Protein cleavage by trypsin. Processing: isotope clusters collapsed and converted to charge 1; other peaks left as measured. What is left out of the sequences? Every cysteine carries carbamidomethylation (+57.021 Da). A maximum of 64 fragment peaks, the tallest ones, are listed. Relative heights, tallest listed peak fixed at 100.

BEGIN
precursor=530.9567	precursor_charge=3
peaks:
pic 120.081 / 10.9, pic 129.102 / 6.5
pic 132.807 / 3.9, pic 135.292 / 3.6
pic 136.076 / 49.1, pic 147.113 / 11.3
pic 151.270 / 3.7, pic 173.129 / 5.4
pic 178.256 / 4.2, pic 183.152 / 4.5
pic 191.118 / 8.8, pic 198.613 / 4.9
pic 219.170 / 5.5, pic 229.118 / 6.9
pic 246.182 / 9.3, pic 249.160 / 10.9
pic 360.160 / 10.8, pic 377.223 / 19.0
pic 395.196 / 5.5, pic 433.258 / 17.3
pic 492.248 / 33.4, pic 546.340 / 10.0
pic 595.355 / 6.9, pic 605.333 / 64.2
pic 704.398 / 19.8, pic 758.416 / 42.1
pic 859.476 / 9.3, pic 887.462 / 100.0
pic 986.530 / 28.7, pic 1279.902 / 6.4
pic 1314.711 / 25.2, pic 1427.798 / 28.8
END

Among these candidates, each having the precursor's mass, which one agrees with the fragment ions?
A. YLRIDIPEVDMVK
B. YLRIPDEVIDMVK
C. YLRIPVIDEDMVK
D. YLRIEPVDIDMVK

Candidate B: YLRIPDEVIDMVK. Matched b and y ion counts: 8 for A, 13 for B, 8 for C and 10 for D.

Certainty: 0.99
Ions assigned:
147.113 → y1
246.182 → y2
377.223 → y3
492.248 → y4
605.333 → y5
704.398 → y6
1314.711 → y11
1427.798 → y12
433.258 → b3
546.340 → b4
758.416 → b6
887.462 → b7
986.530 → b8
129.102 → y1-H2O
249.160 → a2
229.118 → int EV
360.160 → int IDM
136.076 → Imm-Y